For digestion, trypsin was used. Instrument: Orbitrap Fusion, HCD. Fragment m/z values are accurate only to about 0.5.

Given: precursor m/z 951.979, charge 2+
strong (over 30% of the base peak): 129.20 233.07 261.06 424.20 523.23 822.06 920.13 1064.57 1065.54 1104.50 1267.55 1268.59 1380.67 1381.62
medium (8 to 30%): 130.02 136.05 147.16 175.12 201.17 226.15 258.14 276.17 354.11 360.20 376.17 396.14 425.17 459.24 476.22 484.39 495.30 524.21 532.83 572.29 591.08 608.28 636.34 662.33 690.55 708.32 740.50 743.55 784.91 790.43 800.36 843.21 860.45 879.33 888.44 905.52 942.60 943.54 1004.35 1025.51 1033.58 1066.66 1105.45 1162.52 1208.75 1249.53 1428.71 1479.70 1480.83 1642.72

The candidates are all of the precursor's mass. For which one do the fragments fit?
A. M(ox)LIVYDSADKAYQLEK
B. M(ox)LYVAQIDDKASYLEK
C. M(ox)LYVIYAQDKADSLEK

M(ox)LYVIYAQDKADSLEK, candidate C. Matched b and y ions stand at 10 for A, 14 for B and 21 for C.

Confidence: 99%
Identified fragments:
129.20,y(1)-H2O
136.05,Imm-Y
147.16,y(1)
233.07,a(2)
258.14,y(2)-H2O
261.06,b(2)
276.17,y(2)
396.14,a(3)
424.20,b(3)
425.17,b(3) isotope
459.24,y(4)-NH3
476.22,y(4)
495.30,a(4)
523.23,b(4)
524.21,b(4) isotope
608.28,a(5)
636.34,b(5)
662.33,y(6)
740.50,y(13)(2+)
790.43,y(7)
822.06,y(14)(2+)
888.44,y(8)-NH3
905.52,y(8)
1033.58,y(9)
1104.50,y(10)
1105.45,y(10) isotope
1249.53,y(11)-H2O
1267.55,y(11)
1268.59,y(11) isotope
1380.67,y(12)
1381.62,y(12) isotope
1479.70,y(13)
1480.83,y(13) isotope
1642.72,y(14)